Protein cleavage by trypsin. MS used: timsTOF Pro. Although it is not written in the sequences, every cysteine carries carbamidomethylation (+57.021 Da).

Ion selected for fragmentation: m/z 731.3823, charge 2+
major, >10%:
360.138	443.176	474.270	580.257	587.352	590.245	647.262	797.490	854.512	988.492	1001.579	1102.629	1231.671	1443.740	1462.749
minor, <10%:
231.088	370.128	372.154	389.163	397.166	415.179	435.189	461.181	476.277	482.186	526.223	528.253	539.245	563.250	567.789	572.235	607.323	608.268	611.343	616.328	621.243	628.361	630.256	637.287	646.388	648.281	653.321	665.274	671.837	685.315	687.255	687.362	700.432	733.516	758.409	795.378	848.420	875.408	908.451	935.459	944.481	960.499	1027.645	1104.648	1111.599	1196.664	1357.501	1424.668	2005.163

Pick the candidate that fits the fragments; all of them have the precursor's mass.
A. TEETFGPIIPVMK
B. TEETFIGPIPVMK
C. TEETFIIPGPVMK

Answer: A

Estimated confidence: confident, 99%
Ion assignments:
y8+ 854.512
y9+ 1001.579
y7+ 797.490
y4+ 474.270
b9+ 988.492
y11+ 1231.671
y10+ 1102.629
b3+ 360.138
b6-H2O+ 647.262
y5+ 587.352
b5-H2O+ 590.245
b4-H2O+ 443.176
b6+ 665.274
b4+ 461.181
y6+ 700.432
b8+ 875.408
a9+ 960.499